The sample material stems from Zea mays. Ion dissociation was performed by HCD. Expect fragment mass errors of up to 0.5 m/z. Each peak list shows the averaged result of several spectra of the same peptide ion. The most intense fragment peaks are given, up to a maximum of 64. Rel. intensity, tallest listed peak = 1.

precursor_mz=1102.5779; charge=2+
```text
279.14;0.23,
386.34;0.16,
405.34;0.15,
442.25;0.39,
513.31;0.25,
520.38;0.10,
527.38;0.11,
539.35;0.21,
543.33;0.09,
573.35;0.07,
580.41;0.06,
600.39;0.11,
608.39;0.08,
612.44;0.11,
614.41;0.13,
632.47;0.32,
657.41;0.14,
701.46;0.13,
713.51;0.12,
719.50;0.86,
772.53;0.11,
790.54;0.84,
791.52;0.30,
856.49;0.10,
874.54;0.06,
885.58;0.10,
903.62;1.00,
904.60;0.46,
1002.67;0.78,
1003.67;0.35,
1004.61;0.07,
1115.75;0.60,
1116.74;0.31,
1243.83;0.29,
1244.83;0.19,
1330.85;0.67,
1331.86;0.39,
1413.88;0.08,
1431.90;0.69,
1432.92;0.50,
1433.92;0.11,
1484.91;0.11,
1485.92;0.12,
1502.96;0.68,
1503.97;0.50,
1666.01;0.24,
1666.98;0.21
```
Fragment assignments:
m/z 632.47: y6+
m/z 719.50: y7+
m/z 790.54: y8+
m/z 903.62: y9+
m/z 1002.67: y10+
m/z 1115.75: y11+
m/z 1243.83: y12+
m/z 1330.85: y13+
m/z 1431.90: y14+
m/z 1502.96: y15+
m/z 1666.01: y16+
m/z 539.35: b4+
m/z 874.54: b7+
m/z 386.34: y4-H2O+
m/z 614.41: y6-H2O+
m/z 701.46: y7-H2O+
m/z 772.53: y8-H2O+
m/z 885.58: y9-H2O+
m/z 1413.88: y14-H2O+
m/z 1484.91: y15-H2O+
m/z 856.49: b7-H2O+
m/z 1485.92: b13+ or y15-NH3+
m/z 791.52: y8+ M+1
m/z 904.60: y9+ M+1
m/z 1003.67: y10+ M+1
m/z 1116.74: y11+ M+1
m/z 1244.83: y12+ M+1
m/z 1331.86: y13+ M+1
m/z 1432.92: y14+ M+1
m/z 1503.97: y15+ M+1
m/z 1666.98: y16+ M+1
Peptide: LFDYYATSQLVLASLDGTVK
Estimated confidence: 0.99
Other possibilities: -
Theoretical neutral mass: 2203.1413 Da
Explained intensity: 84%
Order not shown by the fragments: L1-Y4, L15-K20